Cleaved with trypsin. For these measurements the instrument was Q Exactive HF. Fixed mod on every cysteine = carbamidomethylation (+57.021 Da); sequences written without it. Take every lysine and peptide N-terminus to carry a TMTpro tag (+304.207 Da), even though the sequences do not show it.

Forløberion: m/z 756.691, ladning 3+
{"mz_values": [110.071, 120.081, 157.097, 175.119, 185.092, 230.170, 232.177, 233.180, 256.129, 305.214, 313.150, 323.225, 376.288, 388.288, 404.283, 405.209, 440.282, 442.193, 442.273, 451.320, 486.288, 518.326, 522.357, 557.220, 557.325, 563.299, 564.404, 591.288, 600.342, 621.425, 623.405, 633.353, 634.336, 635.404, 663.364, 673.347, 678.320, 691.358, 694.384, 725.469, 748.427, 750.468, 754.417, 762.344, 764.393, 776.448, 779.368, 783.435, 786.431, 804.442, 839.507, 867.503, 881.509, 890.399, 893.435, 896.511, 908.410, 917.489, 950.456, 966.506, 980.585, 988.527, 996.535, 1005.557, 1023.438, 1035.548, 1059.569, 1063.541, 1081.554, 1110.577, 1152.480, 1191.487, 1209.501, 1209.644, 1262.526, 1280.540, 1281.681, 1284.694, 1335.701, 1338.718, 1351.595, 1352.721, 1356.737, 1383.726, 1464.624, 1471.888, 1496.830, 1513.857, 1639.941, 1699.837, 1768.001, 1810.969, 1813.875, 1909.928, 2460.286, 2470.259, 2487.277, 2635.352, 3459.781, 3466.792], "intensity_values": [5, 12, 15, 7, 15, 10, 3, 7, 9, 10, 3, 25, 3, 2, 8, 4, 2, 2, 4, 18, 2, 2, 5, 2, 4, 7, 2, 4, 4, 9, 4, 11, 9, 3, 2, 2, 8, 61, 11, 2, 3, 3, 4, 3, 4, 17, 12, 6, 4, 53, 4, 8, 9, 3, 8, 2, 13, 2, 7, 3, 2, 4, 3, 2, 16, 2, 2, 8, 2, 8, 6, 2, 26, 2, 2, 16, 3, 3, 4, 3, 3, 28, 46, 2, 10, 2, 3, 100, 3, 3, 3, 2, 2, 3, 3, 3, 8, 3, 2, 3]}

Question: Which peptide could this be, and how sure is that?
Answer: EEAGLP[Oxidation]AAGEDETSWTER
P(correct): 90%

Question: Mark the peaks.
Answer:
175.119: y1
405.209: y3
591.288: y4
678.320: y5
779.368: y6
908.410: y7
1023.438: y8
1152.480: y9
1209.501: y10
1280.540: y11
1464.624: y13
563.299: b2
634.336: b3
691.358: b4
804.442: b5
917.489: b6
988.527: b7
1059.569: b8
762.344: y6-17
890.399: y7-18
1191.487: y10-18
1262.526: y11-18
673.347: b4-18
786.431: b5-18
663.364: a4
776.448: a5
256.129: int. P[Oxidation]AA
313.150: int. P[Oxidation]AAG
442.193: int. P[Oxidation]AAGE
557.220: int. P[Oxidation]AAGED
305.214: tag ion

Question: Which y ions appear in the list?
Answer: y1, y3, y4, y5, y6, y7, y8, y9, y10, y11 and y13.

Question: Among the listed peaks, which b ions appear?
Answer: b2, b3, b4, b5, b6, b7 and b8.